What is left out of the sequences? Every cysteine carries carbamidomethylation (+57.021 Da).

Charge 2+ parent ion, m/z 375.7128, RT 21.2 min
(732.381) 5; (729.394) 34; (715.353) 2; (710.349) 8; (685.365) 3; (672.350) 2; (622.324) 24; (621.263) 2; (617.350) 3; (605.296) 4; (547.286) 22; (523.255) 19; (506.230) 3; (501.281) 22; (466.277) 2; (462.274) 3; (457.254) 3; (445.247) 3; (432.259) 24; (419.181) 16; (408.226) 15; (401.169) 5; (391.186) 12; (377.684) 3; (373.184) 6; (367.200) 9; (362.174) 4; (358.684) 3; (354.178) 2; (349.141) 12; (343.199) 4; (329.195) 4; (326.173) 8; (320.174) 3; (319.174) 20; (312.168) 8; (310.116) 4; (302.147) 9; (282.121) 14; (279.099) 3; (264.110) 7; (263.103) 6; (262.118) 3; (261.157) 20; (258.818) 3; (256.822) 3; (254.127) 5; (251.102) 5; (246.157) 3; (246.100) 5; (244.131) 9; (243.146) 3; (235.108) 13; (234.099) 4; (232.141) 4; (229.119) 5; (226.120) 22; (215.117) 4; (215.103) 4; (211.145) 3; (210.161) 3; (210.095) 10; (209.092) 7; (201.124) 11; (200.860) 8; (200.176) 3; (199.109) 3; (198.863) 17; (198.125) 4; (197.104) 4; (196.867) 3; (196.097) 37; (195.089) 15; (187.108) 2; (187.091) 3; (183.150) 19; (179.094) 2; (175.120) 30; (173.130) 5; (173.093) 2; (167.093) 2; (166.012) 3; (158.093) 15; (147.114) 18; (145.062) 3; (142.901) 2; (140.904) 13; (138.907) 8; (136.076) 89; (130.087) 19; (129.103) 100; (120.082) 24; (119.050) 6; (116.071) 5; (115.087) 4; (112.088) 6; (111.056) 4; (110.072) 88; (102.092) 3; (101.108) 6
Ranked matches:
1. KDVGFGK (0.85)
Calculated monoisotopic mass: 749.4072 Da; Error: +5.1 ppm; Explained intensity: 26%; Protein's organism: Candida albicans; Observed mass: 749.411 Da; Residues whose order the peaks leave open: G4-F5
Ion assignments:
147.11	y1
408.23	y4
622.32	y6
244.13	b2
343.20	b3
547.29	b5
129.10	y1-H2O
130.09	y1-NH3
187.11	y2-NH3
605.30	y6-NH3
226.12	b2-H2O
326.17	b3-NH3
101.11	a1
367.20	prec-NH3++
120.08	imm F

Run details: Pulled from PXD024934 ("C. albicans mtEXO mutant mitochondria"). In terms of species, the sample is from Candida albicans. Recorded for this sample: material: isolated mitochondria; extract: FASP trypsin digest. Enzyme used for proteolysis: trypsin. Fragmentation by HCD; spectra measured on LTQ Orbitrap Elite.